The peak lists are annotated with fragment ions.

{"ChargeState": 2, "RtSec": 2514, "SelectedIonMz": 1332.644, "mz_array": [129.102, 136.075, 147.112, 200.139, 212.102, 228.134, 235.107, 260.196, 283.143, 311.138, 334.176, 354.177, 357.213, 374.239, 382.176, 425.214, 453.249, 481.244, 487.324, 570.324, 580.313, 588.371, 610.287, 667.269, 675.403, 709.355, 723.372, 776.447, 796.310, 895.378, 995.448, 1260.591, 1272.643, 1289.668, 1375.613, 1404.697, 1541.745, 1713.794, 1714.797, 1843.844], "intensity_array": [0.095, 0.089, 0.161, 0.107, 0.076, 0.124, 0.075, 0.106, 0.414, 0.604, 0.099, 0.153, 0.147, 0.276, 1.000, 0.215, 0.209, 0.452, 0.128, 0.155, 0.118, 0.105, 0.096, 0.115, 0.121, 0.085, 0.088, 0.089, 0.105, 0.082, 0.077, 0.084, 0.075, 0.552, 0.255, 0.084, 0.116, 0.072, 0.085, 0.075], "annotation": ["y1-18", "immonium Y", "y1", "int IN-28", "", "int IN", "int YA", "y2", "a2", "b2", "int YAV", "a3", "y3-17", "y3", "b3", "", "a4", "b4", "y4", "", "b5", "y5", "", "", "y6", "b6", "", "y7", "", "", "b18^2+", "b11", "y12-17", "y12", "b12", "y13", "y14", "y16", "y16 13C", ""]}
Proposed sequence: FYAVVELEGDHDPSNNTTSTINIK (99%)
Modifications: none
Chemical formula: C116H178N30O42
Calculated monoisotopic mass: 2663.2715 Da
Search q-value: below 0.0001
Observed mass: 2663.273 Da
Order not shown by the fragments: F1-Y2, L7-E8, G9-D10, P13-T17

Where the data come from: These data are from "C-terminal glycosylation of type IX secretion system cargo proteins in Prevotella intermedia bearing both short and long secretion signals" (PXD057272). Origin (species): Prevotella intermedia ATCC 25611 = DSM 20706. Recorded for this sample: strain: ATCC 25611; medium: brain-heart infusion and tryptic soy broth with hemin, vitamin K and cysteine; time: 24 h growth. The protein sample was treated with trypsin for digestion. For these measurements the instrument was Orbitrap Fusion Lumos.